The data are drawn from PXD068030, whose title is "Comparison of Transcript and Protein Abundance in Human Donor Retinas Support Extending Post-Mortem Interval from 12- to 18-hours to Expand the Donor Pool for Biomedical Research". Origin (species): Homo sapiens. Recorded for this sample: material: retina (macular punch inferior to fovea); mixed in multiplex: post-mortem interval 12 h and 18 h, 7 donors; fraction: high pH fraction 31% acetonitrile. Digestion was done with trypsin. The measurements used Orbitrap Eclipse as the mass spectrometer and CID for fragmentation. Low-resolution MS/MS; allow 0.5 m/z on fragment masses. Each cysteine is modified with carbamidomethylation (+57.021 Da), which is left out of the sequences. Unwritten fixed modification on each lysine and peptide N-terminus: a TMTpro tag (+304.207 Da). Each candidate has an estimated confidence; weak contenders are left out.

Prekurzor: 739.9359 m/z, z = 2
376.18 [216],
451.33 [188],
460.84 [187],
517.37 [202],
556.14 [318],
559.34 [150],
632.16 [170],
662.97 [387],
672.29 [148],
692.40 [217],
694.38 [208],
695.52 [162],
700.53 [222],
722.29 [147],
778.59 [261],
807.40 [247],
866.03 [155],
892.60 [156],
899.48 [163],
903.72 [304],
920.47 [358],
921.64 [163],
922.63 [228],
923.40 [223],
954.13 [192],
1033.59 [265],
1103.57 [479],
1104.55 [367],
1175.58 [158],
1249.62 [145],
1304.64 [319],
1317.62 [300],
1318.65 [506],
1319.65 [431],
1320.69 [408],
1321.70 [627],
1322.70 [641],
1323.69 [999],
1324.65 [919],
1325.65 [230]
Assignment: AGFNLLLAAER - near certain, 99%
PTMs: only the fixed ones
Chemical formula: C61[13C]7H112N16[15N]2O18
Error: -0.3 ppm
Backbone bonds with an ion: 8 of 10
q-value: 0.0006
From protein: E3 ubiquitin-protein ligase TRIM36 (TRIM36, Q9NQ86)
Peaks accounted for:
y5 559.34
y6 672.29
y8 899.48
y10 1103.57
b1 376.18
b4 694.38
b5 807.40
b6 920.47
b7 1033.59
b9 1175.58
b10 1304.64
b6 13C 921.64